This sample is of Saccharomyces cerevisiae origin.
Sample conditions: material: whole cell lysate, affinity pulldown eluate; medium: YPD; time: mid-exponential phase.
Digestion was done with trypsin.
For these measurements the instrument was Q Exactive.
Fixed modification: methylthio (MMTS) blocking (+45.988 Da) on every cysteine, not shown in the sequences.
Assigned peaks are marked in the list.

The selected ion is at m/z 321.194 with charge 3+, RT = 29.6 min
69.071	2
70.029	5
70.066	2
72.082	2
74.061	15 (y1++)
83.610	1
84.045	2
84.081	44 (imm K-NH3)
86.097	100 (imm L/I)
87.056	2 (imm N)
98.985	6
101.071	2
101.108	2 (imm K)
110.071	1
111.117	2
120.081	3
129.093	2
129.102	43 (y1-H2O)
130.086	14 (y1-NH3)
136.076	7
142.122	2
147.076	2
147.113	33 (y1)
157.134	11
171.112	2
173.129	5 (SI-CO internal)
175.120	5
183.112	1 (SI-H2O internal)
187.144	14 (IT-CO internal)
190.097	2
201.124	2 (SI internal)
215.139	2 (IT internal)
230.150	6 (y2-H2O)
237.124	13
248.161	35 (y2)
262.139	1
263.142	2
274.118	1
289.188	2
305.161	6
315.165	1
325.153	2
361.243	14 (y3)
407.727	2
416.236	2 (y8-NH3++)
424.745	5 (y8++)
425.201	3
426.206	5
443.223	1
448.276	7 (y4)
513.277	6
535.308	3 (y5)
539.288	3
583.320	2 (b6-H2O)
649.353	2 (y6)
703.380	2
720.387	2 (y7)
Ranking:
  LKANSSITK (confidence 99%)
Modified residues: none
Matched intensity: 76%
Backbone bonds with an ion: 8 of 8
From protein: Ribosome-associated complex subunit SSZ1 (SSZ1, P38788)
Measured neutral mass: 960.560 Da